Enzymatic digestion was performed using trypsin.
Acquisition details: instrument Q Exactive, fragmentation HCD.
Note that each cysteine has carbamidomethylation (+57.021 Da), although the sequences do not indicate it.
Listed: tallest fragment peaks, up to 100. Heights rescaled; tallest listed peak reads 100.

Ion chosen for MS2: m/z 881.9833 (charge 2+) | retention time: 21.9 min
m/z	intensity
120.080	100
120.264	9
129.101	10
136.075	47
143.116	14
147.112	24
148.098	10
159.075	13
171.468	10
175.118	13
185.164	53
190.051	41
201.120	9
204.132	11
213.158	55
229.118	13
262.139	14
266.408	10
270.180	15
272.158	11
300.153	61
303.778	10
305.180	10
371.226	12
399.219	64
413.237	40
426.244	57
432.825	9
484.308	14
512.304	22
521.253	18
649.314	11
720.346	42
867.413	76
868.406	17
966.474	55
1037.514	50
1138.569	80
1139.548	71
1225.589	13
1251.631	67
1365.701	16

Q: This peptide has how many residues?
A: The peptide has 17 residues.

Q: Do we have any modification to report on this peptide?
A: None to report.

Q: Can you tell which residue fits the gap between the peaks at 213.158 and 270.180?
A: Subtraction gives 57.022, which matches the residue mass of glycine (G) (57.021).

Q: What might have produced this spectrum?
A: VLGEILTAVFAQSESAK - secure

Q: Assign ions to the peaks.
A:
Imm-F	120.080
y1-H2O	129.101
y1	147.112
int SA	159.075
a2	185.164
y2-NH3	201.120
b2	213.158
b3	270.180
int TAV	272.158
int LGE	300.153
y3	305.180
a4	371.226
b4	399.219
int LGEI	413.237
a5	484.308
b5	512.304
y5	521.253
y6	649.314
y7	720.346
y8	867.413
y9	966.474
y10	1037.514
y11	1138.569

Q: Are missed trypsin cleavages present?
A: None were missed.

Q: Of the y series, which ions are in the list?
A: y1, y3, y5, y6, y7, y8, y9, y10 and y11.